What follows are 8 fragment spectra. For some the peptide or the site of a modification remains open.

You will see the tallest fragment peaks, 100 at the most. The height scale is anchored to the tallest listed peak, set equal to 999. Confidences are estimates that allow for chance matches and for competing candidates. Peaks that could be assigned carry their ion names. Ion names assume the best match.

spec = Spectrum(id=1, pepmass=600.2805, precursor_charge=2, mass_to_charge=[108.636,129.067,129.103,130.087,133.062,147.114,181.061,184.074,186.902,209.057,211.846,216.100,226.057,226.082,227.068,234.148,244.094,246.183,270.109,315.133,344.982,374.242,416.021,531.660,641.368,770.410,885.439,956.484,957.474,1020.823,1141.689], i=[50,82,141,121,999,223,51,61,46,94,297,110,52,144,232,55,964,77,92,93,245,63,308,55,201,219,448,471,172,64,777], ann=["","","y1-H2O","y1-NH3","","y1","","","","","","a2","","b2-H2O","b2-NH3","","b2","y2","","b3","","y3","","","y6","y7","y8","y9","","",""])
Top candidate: DQADEN(-17.03)GIQVK [more likely than not, 70%]; or other [less likely, 30%]
Measured neutral mass: 1198.546 Da

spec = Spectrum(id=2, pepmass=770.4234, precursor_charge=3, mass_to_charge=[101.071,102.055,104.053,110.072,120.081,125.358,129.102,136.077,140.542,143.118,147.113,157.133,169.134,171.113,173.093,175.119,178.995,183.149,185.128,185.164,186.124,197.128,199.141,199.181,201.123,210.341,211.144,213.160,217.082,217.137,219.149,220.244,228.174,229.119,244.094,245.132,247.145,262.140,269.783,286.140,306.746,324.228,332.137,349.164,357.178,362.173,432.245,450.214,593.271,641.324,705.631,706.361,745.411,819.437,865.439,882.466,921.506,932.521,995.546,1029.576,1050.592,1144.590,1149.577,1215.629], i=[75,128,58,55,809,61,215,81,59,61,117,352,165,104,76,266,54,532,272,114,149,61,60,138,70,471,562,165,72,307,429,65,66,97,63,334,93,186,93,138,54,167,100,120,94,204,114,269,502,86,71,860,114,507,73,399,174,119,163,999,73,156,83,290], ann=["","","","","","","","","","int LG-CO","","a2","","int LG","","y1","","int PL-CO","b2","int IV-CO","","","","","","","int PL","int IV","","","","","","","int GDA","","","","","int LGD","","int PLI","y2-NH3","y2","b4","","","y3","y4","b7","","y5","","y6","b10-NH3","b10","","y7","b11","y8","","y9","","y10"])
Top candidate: ALGDANVAGIIVADPLIIE[+14.0157]TC[+71.0371]R [about even, 40%]; or other [about even, 60%]
Measured neutral mass: 2308.248 Da

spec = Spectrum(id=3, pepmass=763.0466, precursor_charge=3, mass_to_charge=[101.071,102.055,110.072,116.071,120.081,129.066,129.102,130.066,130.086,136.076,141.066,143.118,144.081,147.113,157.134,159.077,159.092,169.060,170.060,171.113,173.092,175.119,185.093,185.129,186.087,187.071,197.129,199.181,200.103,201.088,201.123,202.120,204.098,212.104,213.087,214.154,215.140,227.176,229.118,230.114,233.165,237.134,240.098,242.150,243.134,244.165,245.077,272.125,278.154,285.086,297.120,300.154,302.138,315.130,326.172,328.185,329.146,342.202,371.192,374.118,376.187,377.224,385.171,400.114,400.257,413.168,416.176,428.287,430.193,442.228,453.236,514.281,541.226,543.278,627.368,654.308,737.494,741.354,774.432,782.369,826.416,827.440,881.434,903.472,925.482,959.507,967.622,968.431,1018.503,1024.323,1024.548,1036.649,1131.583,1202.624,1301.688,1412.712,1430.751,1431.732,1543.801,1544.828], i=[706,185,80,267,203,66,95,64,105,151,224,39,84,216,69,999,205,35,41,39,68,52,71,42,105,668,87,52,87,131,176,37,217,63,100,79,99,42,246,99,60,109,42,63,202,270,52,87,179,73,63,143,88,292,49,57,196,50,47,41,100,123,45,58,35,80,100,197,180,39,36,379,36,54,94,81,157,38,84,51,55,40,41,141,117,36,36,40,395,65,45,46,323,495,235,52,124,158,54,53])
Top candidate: none found
Measured neutral mass: 2286.118 Da

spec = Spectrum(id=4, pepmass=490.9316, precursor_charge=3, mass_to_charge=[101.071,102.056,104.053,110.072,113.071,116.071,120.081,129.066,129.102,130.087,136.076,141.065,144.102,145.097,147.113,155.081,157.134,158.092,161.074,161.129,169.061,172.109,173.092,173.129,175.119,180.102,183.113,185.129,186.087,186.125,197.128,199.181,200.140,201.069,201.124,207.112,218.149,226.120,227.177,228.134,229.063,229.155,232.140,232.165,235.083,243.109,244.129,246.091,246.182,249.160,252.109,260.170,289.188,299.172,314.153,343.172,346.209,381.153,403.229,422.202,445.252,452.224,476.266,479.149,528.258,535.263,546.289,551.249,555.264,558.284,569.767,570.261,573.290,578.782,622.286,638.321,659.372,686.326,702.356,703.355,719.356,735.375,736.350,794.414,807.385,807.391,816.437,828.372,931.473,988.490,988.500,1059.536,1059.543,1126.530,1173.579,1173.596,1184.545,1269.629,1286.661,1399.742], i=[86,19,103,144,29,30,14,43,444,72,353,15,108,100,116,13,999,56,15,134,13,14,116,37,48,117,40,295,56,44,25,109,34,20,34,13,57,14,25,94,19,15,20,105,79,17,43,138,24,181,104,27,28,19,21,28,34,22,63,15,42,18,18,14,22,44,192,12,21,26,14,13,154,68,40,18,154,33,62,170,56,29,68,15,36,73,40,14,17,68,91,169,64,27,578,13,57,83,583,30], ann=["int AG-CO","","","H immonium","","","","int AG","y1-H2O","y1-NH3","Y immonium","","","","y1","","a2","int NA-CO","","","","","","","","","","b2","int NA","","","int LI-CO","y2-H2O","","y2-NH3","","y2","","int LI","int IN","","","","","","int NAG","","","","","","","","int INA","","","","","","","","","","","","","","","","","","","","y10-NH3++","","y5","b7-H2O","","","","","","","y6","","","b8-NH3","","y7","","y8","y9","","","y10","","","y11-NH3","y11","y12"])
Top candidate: ALINAGHRYE(+14.02)NAK [about even, 60%]; or ALINAGHR(+14.02)YENAK [less likely, 5%]; or other [less likely, 35%]
These differ only in where the modification sits.
Measured neutral mass: 1469.773 Da

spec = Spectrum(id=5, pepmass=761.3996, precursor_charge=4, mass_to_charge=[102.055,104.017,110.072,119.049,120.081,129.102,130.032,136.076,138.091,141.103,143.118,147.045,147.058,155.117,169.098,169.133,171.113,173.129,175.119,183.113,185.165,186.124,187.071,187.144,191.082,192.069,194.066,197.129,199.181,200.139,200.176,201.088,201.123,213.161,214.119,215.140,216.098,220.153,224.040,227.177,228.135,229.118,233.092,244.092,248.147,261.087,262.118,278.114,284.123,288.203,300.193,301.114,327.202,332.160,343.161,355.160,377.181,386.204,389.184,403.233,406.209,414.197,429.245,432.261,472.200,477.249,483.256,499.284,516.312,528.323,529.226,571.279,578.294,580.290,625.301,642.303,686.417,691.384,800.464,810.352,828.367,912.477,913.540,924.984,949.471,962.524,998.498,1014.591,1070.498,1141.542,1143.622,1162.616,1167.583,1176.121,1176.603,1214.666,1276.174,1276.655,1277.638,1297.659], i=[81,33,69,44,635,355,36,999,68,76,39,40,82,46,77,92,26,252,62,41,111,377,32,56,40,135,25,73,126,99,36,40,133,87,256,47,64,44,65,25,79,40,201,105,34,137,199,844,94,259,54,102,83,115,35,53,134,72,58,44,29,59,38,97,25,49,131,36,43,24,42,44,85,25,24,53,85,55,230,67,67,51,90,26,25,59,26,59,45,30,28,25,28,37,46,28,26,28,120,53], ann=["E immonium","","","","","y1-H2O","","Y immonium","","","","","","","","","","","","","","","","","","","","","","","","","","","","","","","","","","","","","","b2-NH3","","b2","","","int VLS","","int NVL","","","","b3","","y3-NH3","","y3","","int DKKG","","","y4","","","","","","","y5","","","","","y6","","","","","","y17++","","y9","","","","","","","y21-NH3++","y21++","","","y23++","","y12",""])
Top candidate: YNVLSINTC[+71.0371]LLSDKKGEEGTLLTAQMK isolated at M+2 [highly likely, 85%]; or YNVLSIN[+0.9840]TC[+71.0371]LLSDKKGEEGTLLTAQMK isolated at M+1 [less likely, 5%]
The 1 Da shift has two readings: isotope or deamidation.
From protein: Uncharacterized metallophosphoesterase-like protein YydB (yydB, Q45600); Measured neutral mass: 3041.569 Da (M+2 peak)

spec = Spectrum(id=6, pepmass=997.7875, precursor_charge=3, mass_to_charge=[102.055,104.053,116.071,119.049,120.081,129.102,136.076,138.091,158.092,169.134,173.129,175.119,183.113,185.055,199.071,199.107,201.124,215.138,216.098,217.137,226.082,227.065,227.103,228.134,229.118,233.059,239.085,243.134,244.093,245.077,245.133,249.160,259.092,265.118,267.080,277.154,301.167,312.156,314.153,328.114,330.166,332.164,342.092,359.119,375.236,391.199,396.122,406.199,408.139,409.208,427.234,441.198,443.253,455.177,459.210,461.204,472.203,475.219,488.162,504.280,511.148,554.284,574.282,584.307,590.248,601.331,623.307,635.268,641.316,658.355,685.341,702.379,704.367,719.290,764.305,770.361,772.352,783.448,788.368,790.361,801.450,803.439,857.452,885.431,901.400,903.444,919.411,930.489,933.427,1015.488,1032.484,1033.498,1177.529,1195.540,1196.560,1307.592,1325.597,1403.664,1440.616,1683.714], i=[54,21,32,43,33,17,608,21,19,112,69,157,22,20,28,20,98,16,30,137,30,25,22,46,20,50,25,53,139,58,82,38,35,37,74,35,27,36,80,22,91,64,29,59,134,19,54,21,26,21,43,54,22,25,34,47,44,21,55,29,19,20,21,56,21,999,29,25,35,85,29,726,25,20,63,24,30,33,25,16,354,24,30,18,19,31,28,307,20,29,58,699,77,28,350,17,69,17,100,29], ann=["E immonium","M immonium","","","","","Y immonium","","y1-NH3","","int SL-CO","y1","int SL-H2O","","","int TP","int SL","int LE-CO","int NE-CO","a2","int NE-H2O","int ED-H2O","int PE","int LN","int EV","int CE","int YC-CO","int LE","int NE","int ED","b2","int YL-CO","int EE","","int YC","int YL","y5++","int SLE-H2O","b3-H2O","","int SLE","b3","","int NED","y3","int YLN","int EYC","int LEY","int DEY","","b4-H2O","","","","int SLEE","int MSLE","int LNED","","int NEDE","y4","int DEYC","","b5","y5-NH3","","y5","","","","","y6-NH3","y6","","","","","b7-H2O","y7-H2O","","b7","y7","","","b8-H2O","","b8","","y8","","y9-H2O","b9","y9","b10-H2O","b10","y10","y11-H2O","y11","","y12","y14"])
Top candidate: IMSLEESLEYLNEDEYCEVTPESIR [highly likely, 90%]
From protein: Large ribosomal subunit assembly factor BipA (bipA, O07631); Measured neutral mass: 2990.341 Da

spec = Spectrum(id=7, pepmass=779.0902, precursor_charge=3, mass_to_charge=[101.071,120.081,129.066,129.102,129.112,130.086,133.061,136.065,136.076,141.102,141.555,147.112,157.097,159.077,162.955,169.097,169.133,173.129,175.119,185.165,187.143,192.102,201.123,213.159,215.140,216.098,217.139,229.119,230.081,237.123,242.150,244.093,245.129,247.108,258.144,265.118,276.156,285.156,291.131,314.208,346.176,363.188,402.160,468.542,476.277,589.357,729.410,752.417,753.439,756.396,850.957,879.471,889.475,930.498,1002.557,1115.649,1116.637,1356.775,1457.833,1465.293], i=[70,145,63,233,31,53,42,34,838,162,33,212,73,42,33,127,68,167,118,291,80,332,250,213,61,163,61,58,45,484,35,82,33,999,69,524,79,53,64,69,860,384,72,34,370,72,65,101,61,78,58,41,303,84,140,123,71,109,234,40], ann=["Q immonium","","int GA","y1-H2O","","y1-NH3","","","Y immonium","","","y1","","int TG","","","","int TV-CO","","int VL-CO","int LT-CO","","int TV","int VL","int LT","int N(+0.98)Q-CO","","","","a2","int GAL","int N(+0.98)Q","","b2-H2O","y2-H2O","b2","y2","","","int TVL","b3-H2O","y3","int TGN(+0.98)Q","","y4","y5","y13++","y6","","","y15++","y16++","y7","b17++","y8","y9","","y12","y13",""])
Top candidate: YTVLTGN(+0.98)QTGALLLHYLLSEK [more likely than not, 65%]; or YTVLTGNQ(+0.98)TGALLLHYLLSEK [less likely, 35%]
These differ only in where the modification sits.
From protein: Phosphoglucomutase (pgcA, P18159); Measured neutral mass: 2334.249 Da

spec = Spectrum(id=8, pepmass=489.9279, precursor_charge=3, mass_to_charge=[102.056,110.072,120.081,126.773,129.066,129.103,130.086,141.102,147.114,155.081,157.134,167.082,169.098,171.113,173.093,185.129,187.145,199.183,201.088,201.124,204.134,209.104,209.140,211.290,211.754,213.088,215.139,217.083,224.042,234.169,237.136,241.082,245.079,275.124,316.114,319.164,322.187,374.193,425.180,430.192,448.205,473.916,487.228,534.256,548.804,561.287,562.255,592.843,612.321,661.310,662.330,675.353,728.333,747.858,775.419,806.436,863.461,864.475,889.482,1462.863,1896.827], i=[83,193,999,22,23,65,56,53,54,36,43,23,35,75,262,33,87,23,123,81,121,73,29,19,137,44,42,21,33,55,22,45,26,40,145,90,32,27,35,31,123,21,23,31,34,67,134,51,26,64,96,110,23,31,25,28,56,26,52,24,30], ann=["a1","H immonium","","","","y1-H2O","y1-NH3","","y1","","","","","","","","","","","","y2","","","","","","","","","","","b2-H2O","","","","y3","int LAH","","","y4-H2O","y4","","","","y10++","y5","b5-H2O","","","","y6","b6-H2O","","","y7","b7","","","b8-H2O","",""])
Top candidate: EELAHLITIEN(+0.98)GK [almost certain, 99%]
Chemical formula: C64H106N16O23; Error: +0.1 ppm; From protein: Malonate-semialdehyde dehydrogenase (iolA, P42412); Measured neutral mass: 1466.762 Da

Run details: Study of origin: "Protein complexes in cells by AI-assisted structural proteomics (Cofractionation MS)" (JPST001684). Organism(s): Bacillus subtilis subsp. subtilis str. 168. Enzyme: trypsin. Measured on Q Exactive.